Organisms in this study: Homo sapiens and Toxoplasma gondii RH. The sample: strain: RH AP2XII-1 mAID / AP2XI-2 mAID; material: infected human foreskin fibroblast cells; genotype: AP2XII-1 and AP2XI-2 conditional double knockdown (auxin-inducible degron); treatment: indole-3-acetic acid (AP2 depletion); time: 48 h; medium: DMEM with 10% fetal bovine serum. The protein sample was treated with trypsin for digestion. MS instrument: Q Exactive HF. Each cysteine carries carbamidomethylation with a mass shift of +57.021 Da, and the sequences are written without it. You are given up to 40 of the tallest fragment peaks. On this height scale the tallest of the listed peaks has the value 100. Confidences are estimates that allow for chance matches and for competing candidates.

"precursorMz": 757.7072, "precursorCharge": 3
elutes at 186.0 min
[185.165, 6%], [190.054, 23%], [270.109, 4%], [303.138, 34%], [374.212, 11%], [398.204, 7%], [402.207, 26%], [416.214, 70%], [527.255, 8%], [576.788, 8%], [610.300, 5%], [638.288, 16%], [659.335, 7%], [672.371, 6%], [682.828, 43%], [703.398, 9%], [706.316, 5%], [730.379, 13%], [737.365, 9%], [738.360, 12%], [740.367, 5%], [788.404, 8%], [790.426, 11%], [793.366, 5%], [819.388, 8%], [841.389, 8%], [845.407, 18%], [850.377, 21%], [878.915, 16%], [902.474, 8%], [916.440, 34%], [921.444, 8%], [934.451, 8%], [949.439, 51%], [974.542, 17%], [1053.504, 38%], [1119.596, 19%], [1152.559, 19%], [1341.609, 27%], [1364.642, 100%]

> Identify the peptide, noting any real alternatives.
(ac)-M(ox)LVLGSTFPDVHADASGVPGDK
Estimated confidence: very strong

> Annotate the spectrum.
1364.642 [y14], 416.214 [y4], 682.828 [y14(2+)], 1053.504 [y11], 916.440 [y10], 303.138 [b2], 402.207 [b3], 190.054 [b1], 1152.559 [y12], 845.407 [y9], 878.915 [b17(2+)], 730.379 [y8], 374.212 [a3], 527.255 [y11(2+)], 576.788 [y12(2+)], 398.204 [y4-18], 270.109 [int. PGD]

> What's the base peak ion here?
m/z 1364.642 corresponds to y14, i.e. the last 14 residues (PDVHADASGVPGDK), charge 1+.

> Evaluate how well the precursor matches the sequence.
With a calculated m/z of 757.7036, the error comes to +4.8 ppm.

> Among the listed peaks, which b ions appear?
b1, b2, b3 and b17.